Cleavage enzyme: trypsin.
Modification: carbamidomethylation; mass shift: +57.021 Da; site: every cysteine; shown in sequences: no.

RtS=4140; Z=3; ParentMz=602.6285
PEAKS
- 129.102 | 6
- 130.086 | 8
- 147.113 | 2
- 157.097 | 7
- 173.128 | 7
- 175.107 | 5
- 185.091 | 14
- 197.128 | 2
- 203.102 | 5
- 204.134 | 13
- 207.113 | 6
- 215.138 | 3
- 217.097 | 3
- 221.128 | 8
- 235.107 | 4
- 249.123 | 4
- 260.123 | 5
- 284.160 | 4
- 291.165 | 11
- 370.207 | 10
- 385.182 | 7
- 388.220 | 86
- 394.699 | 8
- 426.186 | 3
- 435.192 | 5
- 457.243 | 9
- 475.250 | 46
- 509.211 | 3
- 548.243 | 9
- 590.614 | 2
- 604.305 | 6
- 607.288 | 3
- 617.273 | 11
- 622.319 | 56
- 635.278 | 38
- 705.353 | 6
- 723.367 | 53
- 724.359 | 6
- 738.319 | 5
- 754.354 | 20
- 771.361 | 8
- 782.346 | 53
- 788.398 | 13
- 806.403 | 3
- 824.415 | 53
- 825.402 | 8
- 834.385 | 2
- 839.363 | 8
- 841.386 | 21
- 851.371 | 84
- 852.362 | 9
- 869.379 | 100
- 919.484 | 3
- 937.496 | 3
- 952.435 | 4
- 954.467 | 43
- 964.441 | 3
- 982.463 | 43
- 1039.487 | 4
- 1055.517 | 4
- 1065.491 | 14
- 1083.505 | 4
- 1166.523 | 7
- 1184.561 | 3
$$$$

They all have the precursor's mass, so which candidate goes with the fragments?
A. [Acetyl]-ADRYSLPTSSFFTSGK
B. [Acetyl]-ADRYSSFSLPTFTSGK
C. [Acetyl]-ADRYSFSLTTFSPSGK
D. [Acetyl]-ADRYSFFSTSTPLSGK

[Acetyl]-ADRYSFSLTTFSPSGK, candidate C. Matched b and y ions stand at 6 for A, 9 for B, 18 for C and 7 for D.

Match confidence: near certain, 99%
Peak annotations: y_1-H2O = 129.102; y_1-NH3 = 130.086; y_1 = 147.113; int. SP-CO = 157.097; int. TT-CO = 175.107; int. SP = 185.091; int. LT-H2O = 197.128; int. TT = 203.102; y_2 = 204.134; int. SF-CO = 207.113; int. LT = 215.138; int. SF-H2O = 217.097; int. TF-CO = 221.128; int. SF = 235.107; int. TF = 249.123; y_3 = 291.165; y_4-H2O = 370.207; b_3 = 385.182; y_4 = 388.220; b_7-H2O^2 = 426.186; b_7^2 = 435.192; y_5-H2O = 457.243; y_5 = 475.250; b_4 = 548.243; y_6-H2O = 604.305; b_5-H2O = 617.273; y_6 = 622.319; b_5 = 635.278; y_7-H2O = 705.353; y_7 = 723.367; a_6 = 754.354; b_6 = 782.346; y_8-H2O = 806.403; y_8 = 824.415; a_7 = 841.386; b_7-H2O = 851.371; b_7 = 869.379; y_9-H2O = 919.484; y_9 = 937.496; a_8 = 954.467; b_8 = 982.463; a_9 = 1055.517; b_9-H2O = 1065.491; b_9 = 1083.505; b_10 = 1184.561